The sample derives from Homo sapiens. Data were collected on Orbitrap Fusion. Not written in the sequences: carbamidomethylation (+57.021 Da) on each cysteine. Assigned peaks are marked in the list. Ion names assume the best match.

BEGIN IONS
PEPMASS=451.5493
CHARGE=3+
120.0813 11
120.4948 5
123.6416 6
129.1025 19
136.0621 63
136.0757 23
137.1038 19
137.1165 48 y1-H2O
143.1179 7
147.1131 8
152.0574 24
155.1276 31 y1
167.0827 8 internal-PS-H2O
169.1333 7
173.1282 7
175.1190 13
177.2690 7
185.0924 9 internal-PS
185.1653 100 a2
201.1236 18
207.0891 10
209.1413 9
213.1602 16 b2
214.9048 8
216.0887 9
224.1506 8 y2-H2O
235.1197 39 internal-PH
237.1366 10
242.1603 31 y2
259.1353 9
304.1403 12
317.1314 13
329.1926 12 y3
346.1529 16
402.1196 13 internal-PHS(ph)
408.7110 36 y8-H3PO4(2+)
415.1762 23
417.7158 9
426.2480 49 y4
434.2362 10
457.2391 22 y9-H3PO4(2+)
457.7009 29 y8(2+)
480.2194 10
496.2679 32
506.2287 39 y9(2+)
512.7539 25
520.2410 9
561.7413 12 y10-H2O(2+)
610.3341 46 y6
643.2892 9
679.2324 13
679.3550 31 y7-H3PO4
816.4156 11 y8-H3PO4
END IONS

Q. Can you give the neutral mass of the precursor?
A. 1351.626 Da, which is the difference m/z − 1.00728 multiplied by 3.

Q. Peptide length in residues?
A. Peptide length = 12 residues.

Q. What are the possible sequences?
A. LVEPHS(ph)PSPSSK(+8) [confident]

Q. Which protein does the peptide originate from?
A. Zinc finger protein 609 (ZNF609, O15014), residues 571 to 582.

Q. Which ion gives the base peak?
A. You are looking at a2 at m/z 185.1653, which corresponds to the first 2 residues (LV), charge 1+, minus CO.